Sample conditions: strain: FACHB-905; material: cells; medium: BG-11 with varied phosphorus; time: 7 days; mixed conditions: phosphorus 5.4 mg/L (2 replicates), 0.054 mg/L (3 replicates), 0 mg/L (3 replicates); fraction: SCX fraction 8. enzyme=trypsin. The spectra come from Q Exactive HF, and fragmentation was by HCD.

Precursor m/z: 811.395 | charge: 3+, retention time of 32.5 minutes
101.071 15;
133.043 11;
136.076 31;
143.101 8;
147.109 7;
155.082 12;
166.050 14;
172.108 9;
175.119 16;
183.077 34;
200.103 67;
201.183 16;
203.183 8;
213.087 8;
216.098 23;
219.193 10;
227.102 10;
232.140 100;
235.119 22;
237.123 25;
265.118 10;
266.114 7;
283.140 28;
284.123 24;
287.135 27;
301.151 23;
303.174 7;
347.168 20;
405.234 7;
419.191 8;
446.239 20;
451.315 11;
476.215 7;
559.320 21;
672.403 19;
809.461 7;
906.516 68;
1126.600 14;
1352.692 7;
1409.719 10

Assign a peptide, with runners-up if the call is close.
AQTYSQALC(cam)GPEGYPHLIVDGR
Posterior probability: 0.99
Other candidates: none

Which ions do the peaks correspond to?
  175.119 y1
  232.140 y2
  347.168 y3
  446.239 y4
  559.320 y5
  672.403 y6
  809.461 y7
  405.234 y7++
  906.516 y8
  1126.600 y10
  1352.692 y12
  1409.719 y13
  200.103 b2
  301.151 b3
  183.077 b2-NH3
  283.140 b3-H2O
  284.123 b3-NH3
  172.108 a2
  155.082 int(GP)
  216.098 int(SQ)
  227.102 int(PE)
  235.119 int(PH)
  237.123 int(TY-CO)
  265.118 int(TY)
  287.135 int(SQA)
  101.071 Q immonium
  133.043 C(cam) immonium
  136.076 Y immonium

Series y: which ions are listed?
y1, y2, y3, y4, y5, y6, y7, y8, y10, y12 and y13.

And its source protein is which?
Photosystem I reaction center subunit III (psaF, B0JUV3), residues 58 to 79.

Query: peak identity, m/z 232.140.
The ion y2 accounts for m/z 232.140: the last 2 residues (GR), charge 1+.